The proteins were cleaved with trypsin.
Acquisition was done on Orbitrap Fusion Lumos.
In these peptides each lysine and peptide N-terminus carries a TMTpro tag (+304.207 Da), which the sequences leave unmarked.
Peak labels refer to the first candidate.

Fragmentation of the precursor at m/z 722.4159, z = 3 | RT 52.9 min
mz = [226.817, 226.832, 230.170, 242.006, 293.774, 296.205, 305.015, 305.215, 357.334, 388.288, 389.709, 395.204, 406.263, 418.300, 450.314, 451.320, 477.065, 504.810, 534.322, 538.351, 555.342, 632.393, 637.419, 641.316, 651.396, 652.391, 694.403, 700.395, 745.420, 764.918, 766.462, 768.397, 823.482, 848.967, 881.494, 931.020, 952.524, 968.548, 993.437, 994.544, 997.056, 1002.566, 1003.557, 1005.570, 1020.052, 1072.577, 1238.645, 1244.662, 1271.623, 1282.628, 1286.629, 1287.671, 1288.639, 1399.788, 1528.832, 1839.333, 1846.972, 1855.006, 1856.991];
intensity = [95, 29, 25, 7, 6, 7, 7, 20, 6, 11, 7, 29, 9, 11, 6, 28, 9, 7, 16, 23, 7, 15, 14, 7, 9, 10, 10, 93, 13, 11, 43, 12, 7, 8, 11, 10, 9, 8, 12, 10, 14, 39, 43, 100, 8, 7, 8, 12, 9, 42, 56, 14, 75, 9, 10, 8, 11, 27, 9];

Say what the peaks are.
451.320 y1 +K; 538.351 y2 +S; 637.419 y3 +V; 766.462 y4 +E; 881.494 y5 +N[Deamidated]; 952.524 y6 +A; 418.300 b1 +L; 632.393 b3 +VD; 1399.788 b10; 700.395 b10^2+; 1528.832 b11 +E; 764.918 b11^2+; 848.967 b13-H2O^2+; 305.215 whole tag

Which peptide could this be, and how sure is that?
- LVDRPTVQAN[Deamidated]EVSK | high